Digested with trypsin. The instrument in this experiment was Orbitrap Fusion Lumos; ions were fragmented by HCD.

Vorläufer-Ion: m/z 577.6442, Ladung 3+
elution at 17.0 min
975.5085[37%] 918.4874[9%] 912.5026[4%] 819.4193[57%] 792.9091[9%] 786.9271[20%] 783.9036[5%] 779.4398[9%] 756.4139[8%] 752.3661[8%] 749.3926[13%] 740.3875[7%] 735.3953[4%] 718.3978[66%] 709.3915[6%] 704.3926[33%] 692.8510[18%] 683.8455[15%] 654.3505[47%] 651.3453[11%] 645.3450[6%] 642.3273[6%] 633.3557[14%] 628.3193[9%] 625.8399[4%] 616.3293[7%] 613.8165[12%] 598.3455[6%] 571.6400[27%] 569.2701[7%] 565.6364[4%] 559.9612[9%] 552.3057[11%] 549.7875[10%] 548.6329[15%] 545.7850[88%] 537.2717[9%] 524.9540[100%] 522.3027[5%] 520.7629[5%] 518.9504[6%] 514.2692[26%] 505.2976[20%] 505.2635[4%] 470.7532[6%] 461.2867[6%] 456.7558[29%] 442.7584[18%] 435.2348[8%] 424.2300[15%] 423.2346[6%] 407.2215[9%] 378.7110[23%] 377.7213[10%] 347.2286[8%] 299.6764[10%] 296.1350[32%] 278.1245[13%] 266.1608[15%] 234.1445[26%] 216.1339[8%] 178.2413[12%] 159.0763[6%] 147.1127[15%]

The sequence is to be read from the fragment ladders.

The precursor ion (m/z 577.6442, charge 3+) has a neutral mass of 1729.911 Da.

The y series goes from the C-terminus, and its starting value is water plus a proton (19.018):
y1 147.1127: +128.0949 = K
y2 234.1445: +87.0318 = S
y3 347.2286: +113.0841 = L/I
y5 505.2976: +158.0690 = possibly A + S, or G + T (order not shown)
y6 633.3557: +128.0581 = Q
y7 704.3926: +71.0369 = A
y8 819.4193: +115.0267 = D
y9 918.4874: +99.0681 = V
y10 975.5085: +57.0211 = G
Final y -> MH+: 755.41 = a gap, not read here

In the b series, reading runs from the N-terminus and begins at a proton (1.007):
b2 159.0763: +158.0690 = possibly A + S, or G + T (order not shown)
b3 296.1350: +137.0587 = H
b4 424.2300: +128.0950 = K
b6 628.3193: +204.0893 = possibly F + G (order not shown)
b7 756.4139: +128.0946 = K
b 912.5026: +156.0887 = possibly R, or G + V (order not shown)

So far the sequence reads (158.0690 Da)HK(204.0893 Da)KGVDAQ(158.0690 Da)LSK, with masses in place of the unread parts. Leu and Ile weigh the same, so both are written L.

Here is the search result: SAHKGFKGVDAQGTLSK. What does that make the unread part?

The gap of 158.0690 is SA, calculated 158.069.
The gap of 204.0893 is GF, calculated 204.090.
The gap of 158.0690 is GT, calculated 158.069.
Whole peptide: calculated 1729.911 Da, measured 1729.911.

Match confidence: high
Matched peaks: 147.1127 [y1+], 159.0763 [b2+], 216.1339 [y2-H2O+], 234.1445 [y2+], 266.1608 [internal HK], 278.1245 [b3-H2O+], 296.1350 [b3+], 347.2286 [y3+], 378.7110 [b7++], 407.2215 [b8++], 424.2300 [b4+], 456.7558 [b9++], 461.2867 [internal KGFK], 505.2635 [b10-H2O++], 505.2976 [y5+], 514.2692 [b10++], 524.9540 [y15+++], 548.6329 [y16+++], 549.7875 [b11++], 552.3057 [y11++], 571.6400 [parent-H2O+++], 613.8165 [b12++], 616.3293 [y6-NH3+], 625.8399 [y12++], 628.3193 [b6+], 633.3557 [y6+], 642.3273 [b13++], 645.3450 [y13-H2O++], 654.3505 [y13++], 683.8455 [b14-H2O++], 692.8510 [b14++], 704.3926 [y7+], 709.3915 [y14-H2O++], 718.3978 [y14++], 740.3875 [b15-H2O++], 749.3926 [b15++], 756.4139 [b7+], 783.9036 [b16-H2O++], 786.9271 [y15++], 792.9091 [b16++], 819.4193 [y8+], 912.5026 [b9+], 918.4874 [y9+], 975.5085 [y10+]
Probably mixed in: GGNM(ox)KEVFTR (2+), giving 423.2346 [y3+], 522.3027 [y4+], 651.3453 [y5+], 779.4398 [y6+]